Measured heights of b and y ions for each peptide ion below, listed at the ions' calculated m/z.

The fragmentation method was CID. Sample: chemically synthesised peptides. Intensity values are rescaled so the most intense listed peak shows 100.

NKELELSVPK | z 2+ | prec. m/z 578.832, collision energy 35
- 243.145 | 14 <b2>
- 244.166 | 41 <y2>
- 343.234 | 6 <y3>
- 372.188 | 21 <b3>
- 430.266 | 9 <y4>
- 485.272 | 9 <b4>
- 521.811 | 22 <y9(2+)>
- 543.350 | 20 <y5>
- 614.314 | 8 <b5>
- 672.393 | 24 <y6>
- 727.398 | 8 <b6>
- 785.477 | 64 <y7>
- 814.430 | 6 <b7>
- 913.499 | 48 <b8>
- 914.519 | 100 <y8>

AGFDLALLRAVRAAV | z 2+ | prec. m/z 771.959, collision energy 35
- 391.161 | 3 <b4>
- 416.262 | 3 <y4>
- 504.245 | 3 <b5>
- 515.330 | 3 <y5>
- 520.340 | 2 <y10(2+)>
- 575.282 | 3 <b6>
- 576.882 | 100 <y11(2+)>
- 586.367 | 9 <y6>
- 634.396 | 6 <y12(2+)>
- 642.383 | 18 <b12(2+)>
- 677.901 | 4 <b13(2+)>
- 688.366 | 3 <b7>
- 707.930 | 1 <y13(2+)>
- 713.420 | 5 <b14(2+)>
- 742.468 | 2 <y7>
- 801.451 | 1 <b8>
- 957.552 | 5 <b9>
- 1028.589 | 3 <b10>
- 1127.657 | 5 <b11>

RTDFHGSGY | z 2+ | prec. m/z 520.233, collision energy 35
- 182.081 | 13 <y1>
- 239.103 | 24 <y2>
- 258.156 | 2 <b2>
- 326.135 | 6 <y3>
- 329.159 | 30 <b5(2+)>
- 357.670 | 38 <b6(2+)>
- 373.183 | 95 <b3>
- 383.156 | 16 <y4>
- 401.186 | 86 <b7(2+)>
- 429.696 | 98 <b8(2+)>
- 657.310 | 100 <b5>
- 667.283 | 36 <y6>
- 714.332 | 23 <b6>
- 782.310 | 2 <y7>
- 801.364 | 4 <b7>
- 858.385 | 3 <b8>
- 883.358 | 1 <y8>

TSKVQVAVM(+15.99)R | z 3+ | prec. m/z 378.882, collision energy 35
- 161.581 | 5 <y2(2+)>
- 175.119 | 3 <y1>
- 189.087 | 9 <b2>
- 211.115 | 5 <y3(2+)>
- 246.634 | 26 <y4(2+)>
- 272.658 | 10 <b5(2+)>
- 296.168 | 12 <y5(2+)>
- 317.182 | 3 <b3>
- 322.154 | 61 <y2>
- 357.711 | 55 <b7(2+)>
- 407.245 | 3 <b8(2+)>
- 409.731 | 3 <y7(2+)>
- 416.250 | 2 <b4>
- 421.223 | 100 <y3>
- 473.779 | 55 <y8(2+)>
- 480.763 | 1 <b9(2+)>
- 492.260 | 73 <y4>
- 517.295 | 68 <y9(2+)>
- 544.309 | 22 <b5>
- 591.328 | 17 <y5>
- 643.377 | 18 <b6>
- 714.414 | 3 <b7>

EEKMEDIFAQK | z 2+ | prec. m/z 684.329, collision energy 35
- 346.208 | 17 <y3>
- 493.277 | 42 <y4>
- 518.228 | 17 <b4>
- 555.287 | 100 <y9(2+)>
- 606.361 | 92 <y5>
- 611.276 | 17 <b10(2+)>
- 619.808 | 92 <y10(2+)>
- 647.271 | 17 <b5>
- 721.388 | 42 <y6>
- 762.297 | 33 <b6>
- 850.430 | 50 <y7>
- 875.382 | 8 <b7>
- 981.471 | 67 <y8>
- 1109.566 | 8 <y9>
- 1221.546 | 17 <b10>

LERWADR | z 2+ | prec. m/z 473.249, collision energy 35
- 175.119 | 47 <y1>
- 243.134 | 5 <b2>
- 290.146 | 2 <y2>
- 352.185 | 53 <y5(2+)>
- 361.183 | 6 <y3>
- 399.235 | 12 <b3>
- 416.707 | 3 <y6(2+)>
- 547.262 | 23 <y4>
- 585.314 | 2 <b4>
- 656.352 | 6 <b5>
- 771.378 | 100 <b6>

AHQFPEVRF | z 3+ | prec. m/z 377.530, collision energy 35
- 166.086 | 27 <y1>
- 209.103 | 5 <b2>
- 211.132 | 1 <y3(2+)>
- 242.619 | 4 <b4(2+)>
- 275.653 | 2 <y4(2+)>
- 291.145 | 32 <b5(2+)>
- 322.187 | 18 <y2>
- 324.179 | 96 <y5(2+)>
- 337.162 | 12 <b3>
- 355.666 | 70 <b6(2+)>
- 397.713 | 5 <y6(2+)>
- 405.201 | 3 <b7(2+)>
- 421.256 | 64 <y3>
- 461.743 | 2 <y7(2+)>
- 483.251 | 69 <b8(2+)>
- 484.230 | 100 <b4>
- 530.272 | 5 <y8(2+)>
- 550.298 | 38 <y4>
- 647.351 | 15 <y5>
- 710.326 | 1 <b6>

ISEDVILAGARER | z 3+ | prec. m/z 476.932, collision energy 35
- 201.123 | 5 <b2>
- 330.166 | 2 <b3>
- 386.725 | 3 <y7(2+)>
- 443.267 | 7 <y8(2+)>
- 445.193 | 2 <b4>
- 460.263 | 3 <y3>
- 492.801 | 6 <y9(2+)>
- 544.261 | 1 <b5>
- 550.315 | 16 <y10(2+)>
- 614.836 | 45 <y11(2+)>
- 657.345 | 1 <b6>
- 658.352 | 100 <y12(2+)>
- 659.358 | 12 <y6>
- 770.429 | 1 <b7>